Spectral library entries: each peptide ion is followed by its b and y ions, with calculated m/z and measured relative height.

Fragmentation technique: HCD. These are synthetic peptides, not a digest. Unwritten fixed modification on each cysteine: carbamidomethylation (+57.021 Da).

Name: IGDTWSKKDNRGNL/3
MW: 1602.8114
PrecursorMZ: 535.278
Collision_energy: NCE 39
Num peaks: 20
132.102 41 y1
171.113 216 b2
286.140 82 b3
387.187 16 b4
408.720 69 y7++
459.267 85 y4
472.767 174 y8++
516.283 410 y9++
573.310 962 y5
609.323 326 y10++
651.333 84 b11++
659.847 449 y11++
688.337 656 y6
717.360 137 y12++
736.866 206 b13++
745.871 999 y13++
816.432 939 y7
944.527 429 y8
1031.559 815 y9
1217.639 117 y10

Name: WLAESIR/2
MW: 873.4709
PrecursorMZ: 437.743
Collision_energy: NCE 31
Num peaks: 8
175.119 167 y1
288.203 29 y2
300.171 65 b2
371.208 10 b3
375.235 264 y3
504.278 146 y4
575.315 999 y5
688.399 526 y6

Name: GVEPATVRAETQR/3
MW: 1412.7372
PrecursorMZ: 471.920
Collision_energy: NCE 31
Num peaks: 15
157.097 138 b2
175.119 26 y1
286.140 18 b3
303.178 3 y2
380.707 33 y6++
404.225 23 y3
430.241 62 y7++
480.765 99 y8++
516.283 161 y9++
533.268 5 y4
556.291 39 b11++
564.810 999 y10++
604.305 15 y5
620.320 110 b12++
629.331 408 y11++

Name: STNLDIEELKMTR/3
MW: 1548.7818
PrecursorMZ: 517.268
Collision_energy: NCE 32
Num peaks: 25
175.119 180 y1
189.087 453 b2
268.155 26 y4++
276.167 127 y2
303.130 121 b3
324.697 86 y5++
389.218 75 y6++
407.207 407 y3
453.739 293 y7++
510.281 661 y8++
531.241 16 b5
535.302 373 y4
567.795 999 y9++
572.298 12 b10++
624.337 664 y10++
644.325 11 b6
648.386 316 y5
681.358 573 y11++
731.882 42 y12++
773.368 9 b7
777.429 383 y6
906.471 598 y7
1019.555 222 y8
1134.582 386 y9
1247.666 13 y10

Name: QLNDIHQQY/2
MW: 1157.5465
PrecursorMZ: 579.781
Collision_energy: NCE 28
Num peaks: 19
182.081 426 y1
242.150 246 b2
310.140 150 y2
356.193 39 b3
425.214 124 b7++
438.198 131 y3
459.209 86 y7++
471.220 72 b4
489.244 149 b8++
515.751 17 y8++
575.257 623 y4
584.304 19 b5
688.341 432 y5
721.363 139 b6
803.368 307 y6
849.421 183 b7
917.411 999 y7
977.480 29 b8
1030.495 157 y8

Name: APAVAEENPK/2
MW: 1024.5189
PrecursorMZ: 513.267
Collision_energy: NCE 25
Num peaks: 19
147.113 12 y1
169.097 268 b2
240.134 254 b3
244.166 105 y2
339.203 236 b4
344.169 6 y6++
358.208 46 y3
410.240 62 b5
429.222 29 y8++
477.748 999 y9++
487.251 48 y4
539.282 26 b6
616.294 153 y5
668.325 25 b7
687.331 684 y6
782.368 54 b8
786.399 286 y7
857.436 456 y8
954.489 34 y9

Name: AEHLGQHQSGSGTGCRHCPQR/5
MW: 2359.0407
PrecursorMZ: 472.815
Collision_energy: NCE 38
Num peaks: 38
175.119 500 y1
200.619 101 y3++
201.087 113 b2
226.119 140 b4++
280.634 72 y4++
303.178 147 y2
338.146 608 b3
349.164 66 y5++
349.165 66 b10+++
357.496 35 y8+++
378.176 22 b11+++
387.188 54 b7++
391.178 48 y9+++
400.230 999 y3
410.186 74 y10+++
427.214 98 y6++
451.217 217 b8++
451.230 217 b4
458.203 49 y12+++
487.214 27 y13+++
494.733 45 b9++
507.229 190 y7++
508.251 107 b5
523.244 89 b10++
535.740 829 y8++
560.261 332 y4
575.587 67 y15+++
586.264 269 y9++
595.271 42 b12++
614.775 379 y10++
636.310 152 b6
658.291 260 y11++
686.802 292 y12++
697.320 214 y5
730.318 316 y13++
773.369 75 b7
794.347 111 y14++
862.876 38 y15++

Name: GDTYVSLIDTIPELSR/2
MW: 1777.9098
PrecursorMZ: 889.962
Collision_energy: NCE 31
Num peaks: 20
173.056 6 b2
175.119 71 y1
262.151 83 y2
274.103 252 b3
375.235 113 y3
437.167 138 b4
504.278 27 y4
536.235 126 b5
601.330 999 y5
623.267 55 b6
714.414 166 y6
736.351 70 b7
815.462 490 y7
849.435 44 b8
930.489 879 y8
1043.573 811 y9
1156.657 264 y10
1243.689 920 y11
1342.758 207 y12
1505.821 9 y13